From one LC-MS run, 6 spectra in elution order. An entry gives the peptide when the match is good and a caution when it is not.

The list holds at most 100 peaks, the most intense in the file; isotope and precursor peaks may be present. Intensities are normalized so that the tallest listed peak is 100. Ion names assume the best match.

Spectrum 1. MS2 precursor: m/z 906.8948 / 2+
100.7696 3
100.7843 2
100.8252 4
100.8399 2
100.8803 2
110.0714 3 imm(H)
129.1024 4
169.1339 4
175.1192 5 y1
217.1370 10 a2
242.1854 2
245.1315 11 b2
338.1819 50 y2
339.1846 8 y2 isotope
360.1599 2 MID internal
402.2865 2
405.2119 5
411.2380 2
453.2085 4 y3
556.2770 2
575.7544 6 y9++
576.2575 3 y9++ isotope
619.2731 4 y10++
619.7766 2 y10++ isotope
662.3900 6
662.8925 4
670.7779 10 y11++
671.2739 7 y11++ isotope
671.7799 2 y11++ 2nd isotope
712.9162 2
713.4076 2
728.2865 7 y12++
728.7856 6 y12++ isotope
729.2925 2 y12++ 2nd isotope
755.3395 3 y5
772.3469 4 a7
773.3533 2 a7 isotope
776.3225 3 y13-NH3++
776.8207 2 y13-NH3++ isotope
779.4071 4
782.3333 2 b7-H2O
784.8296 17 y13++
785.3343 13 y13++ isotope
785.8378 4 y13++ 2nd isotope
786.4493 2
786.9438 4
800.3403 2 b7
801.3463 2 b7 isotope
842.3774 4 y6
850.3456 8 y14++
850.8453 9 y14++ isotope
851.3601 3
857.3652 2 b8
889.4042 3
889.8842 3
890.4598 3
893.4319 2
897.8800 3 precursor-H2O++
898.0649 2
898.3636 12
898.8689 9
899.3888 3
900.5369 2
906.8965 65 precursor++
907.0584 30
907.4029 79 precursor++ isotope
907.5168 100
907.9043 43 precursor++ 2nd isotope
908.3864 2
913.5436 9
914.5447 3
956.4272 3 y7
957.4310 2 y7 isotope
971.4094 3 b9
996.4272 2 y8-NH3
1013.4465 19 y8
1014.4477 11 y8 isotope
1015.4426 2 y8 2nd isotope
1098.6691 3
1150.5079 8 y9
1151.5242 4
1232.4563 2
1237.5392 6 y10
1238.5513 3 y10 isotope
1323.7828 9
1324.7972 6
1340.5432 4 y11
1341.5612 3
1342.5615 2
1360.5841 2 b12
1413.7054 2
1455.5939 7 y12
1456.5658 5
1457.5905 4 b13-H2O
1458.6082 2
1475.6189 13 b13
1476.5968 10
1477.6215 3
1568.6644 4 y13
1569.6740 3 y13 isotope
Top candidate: IMIDCSHGNSC(pam)KDYR [0.65]

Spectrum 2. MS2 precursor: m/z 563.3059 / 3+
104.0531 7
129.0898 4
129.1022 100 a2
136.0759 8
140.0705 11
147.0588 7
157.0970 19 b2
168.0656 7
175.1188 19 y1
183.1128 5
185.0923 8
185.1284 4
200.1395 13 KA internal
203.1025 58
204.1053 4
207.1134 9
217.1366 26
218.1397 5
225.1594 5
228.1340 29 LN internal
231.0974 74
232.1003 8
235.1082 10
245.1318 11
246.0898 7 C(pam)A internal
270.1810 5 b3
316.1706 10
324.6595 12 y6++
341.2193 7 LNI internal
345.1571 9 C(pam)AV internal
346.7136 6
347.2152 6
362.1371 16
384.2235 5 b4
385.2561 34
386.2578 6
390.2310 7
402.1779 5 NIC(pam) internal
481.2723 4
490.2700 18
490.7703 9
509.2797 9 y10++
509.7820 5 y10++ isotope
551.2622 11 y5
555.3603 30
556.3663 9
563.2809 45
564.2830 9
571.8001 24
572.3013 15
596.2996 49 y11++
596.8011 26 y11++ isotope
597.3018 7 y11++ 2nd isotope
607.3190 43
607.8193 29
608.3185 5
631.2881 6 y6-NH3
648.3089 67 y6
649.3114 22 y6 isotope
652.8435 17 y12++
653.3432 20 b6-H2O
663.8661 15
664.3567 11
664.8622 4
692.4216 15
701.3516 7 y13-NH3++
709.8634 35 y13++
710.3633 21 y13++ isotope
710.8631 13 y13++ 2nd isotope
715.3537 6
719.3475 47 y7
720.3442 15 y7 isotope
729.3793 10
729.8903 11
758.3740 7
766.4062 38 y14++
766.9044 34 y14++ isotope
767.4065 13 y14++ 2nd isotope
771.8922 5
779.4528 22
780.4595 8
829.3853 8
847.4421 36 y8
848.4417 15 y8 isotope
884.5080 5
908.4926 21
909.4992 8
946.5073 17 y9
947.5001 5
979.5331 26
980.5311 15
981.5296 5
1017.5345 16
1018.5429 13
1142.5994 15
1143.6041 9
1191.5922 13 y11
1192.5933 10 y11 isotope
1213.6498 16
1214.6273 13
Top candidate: GVLNIC(pam)AVKAPGFGDR [0.90]
Order not fixed by the main ion series: G1-V2, G12-D15

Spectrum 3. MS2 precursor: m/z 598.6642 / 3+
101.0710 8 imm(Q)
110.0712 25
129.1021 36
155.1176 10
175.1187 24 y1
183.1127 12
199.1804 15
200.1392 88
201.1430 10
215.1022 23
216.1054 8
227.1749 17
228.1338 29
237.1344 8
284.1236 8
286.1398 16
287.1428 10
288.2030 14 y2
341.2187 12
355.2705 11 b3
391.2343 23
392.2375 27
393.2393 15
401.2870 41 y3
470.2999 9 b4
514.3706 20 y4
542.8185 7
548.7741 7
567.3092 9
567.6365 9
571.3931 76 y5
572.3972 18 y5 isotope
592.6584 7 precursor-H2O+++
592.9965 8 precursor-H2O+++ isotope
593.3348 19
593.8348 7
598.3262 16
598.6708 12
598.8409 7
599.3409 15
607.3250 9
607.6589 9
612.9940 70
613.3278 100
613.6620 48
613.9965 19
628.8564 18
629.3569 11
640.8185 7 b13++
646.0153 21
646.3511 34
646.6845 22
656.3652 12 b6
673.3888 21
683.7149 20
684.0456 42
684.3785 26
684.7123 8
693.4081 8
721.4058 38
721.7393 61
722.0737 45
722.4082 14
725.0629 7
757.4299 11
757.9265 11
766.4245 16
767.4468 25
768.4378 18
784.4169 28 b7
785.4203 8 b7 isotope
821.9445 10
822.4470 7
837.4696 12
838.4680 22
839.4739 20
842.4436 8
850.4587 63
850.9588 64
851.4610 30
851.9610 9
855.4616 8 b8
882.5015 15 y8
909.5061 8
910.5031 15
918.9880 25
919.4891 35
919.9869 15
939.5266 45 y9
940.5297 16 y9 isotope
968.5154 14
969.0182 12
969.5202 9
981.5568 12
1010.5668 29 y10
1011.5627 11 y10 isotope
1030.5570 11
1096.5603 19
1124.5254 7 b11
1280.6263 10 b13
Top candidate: KLLDEGQAGDN(-nh3)VGLLLR [0.70]

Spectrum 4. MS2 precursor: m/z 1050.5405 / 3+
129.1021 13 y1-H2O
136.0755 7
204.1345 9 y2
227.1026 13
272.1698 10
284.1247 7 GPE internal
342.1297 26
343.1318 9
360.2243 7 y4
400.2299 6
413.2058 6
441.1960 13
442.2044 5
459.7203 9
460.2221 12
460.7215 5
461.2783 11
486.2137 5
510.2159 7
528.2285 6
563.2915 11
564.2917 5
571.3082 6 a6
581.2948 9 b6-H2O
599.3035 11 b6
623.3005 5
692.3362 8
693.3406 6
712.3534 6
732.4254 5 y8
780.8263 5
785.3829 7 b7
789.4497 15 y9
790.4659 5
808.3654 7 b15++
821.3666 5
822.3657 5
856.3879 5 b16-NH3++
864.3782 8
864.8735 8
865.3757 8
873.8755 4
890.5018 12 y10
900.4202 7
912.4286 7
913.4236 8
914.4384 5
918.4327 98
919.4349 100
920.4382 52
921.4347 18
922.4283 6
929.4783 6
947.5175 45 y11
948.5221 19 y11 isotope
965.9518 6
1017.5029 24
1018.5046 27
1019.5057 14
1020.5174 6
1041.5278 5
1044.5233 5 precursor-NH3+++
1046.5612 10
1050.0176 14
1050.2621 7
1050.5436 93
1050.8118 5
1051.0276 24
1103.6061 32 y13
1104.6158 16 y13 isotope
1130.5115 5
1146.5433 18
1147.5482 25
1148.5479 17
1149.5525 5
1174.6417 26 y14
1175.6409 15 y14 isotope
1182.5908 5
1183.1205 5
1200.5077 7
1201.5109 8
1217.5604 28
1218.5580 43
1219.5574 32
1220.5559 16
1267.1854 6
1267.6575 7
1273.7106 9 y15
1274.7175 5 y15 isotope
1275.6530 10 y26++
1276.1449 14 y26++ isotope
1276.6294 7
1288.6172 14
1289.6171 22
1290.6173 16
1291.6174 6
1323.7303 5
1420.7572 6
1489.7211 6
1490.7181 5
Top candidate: TTGPEIWNDTEGKADIFVAGVGTGGTITGVGK isolated at M+1 [0.90]
Order not fixed by the main ion series: T1-I6, N8-D15, I16-F17, G20-V21, G25-T28, G29-V30, G31-K32

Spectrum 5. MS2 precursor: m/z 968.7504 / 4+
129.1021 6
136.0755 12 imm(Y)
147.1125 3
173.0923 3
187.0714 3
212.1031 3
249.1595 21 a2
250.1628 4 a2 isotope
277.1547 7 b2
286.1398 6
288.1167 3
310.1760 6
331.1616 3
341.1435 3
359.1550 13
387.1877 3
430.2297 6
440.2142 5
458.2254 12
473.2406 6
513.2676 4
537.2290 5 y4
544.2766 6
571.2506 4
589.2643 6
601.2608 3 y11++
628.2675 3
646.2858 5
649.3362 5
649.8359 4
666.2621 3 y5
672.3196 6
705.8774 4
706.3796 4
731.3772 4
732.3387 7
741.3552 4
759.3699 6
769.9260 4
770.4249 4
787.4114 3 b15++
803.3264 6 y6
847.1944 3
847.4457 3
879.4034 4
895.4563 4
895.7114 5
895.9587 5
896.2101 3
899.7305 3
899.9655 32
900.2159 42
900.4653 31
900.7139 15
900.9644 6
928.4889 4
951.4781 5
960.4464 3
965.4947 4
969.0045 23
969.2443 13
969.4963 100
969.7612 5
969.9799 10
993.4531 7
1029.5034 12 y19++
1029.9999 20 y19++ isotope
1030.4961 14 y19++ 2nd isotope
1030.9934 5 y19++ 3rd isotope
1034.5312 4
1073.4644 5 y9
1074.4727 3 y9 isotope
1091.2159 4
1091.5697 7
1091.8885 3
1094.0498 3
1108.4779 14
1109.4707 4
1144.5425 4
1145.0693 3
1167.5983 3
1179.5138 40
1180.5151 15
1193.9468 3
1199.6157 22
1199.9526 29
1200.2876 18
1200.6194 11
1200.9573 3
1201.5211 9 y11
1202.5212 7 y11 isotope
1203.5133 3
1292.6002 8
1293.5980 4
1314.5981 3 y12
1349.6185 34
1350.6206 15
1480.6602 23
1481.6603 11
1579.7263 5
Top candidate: YLPDLGIAHHTIGNALKPGDLFLTLGAGNVHEC(pam)GMR [0.35]

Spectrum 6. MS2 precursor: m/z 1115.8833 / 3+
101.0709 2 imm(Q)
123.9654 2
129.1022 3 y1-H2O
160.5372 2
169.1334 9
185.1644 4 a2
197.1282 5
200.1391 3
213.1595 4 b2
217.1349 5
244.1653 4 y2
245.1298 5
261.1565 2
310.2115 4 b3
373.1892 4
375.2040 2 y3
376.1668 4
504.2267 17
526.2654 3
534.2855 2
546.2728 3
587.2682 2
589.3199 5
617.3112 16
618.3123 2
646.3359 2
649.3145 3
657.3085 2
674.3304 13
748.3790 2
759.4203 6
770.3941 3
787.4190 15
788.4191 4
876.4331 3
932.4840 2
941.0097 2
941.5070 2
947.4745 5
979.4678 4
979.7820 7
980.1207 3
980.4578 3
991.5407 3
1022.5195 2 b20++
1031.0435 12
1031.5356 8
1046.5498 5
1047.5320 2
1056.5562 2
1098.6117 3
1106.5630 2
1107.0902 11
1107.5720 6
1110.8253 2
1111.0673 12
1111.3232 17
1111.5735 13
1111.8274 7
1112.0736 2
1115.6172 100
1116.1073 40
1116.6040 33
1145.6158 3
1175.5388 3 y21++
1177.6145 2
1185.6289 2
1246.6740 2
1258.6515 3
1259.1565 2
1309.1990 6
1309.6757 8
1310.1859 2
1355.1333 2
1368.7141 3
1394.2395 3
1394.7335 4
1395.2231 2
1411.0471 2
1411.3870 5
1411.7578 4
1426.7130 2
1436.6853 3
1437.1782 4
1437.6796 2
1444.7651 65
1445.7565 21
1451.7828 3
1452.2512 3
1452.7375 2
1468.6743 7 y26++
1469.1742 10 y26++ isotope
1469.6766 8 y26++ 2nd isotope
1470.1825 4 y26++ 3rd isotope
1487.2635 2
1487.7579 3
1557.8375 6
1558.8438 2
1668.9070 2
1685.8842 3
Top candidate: VLPVPMMNIINGGAHSDSPIDFQEFM(ox)IMPK isolated at M+1 [0.65] or VLPVPMMNIINGGAHSDSPIDFQEFMIM(ox)PK isolated at M+1 [0.15]

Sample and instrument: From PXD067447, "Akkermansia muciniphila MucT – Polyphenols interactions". Species sampled: Akkermansia muciniphila ATCC BAA-835. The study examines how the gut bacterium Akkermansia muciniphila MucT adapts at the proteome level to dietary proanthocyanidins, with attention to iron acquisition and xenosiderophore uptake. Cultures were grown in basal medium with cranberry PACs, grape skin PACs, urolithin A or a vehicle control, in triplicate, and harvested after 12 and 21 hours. Sample details: strain: MucT (ATCC BAA-835); material: cells; medium: basal medium; treatment: vehicle control; time: 21 h. Cleaved with trypsin. Instrument and fragmentation method: Orbitrap Exploris 480, HCD.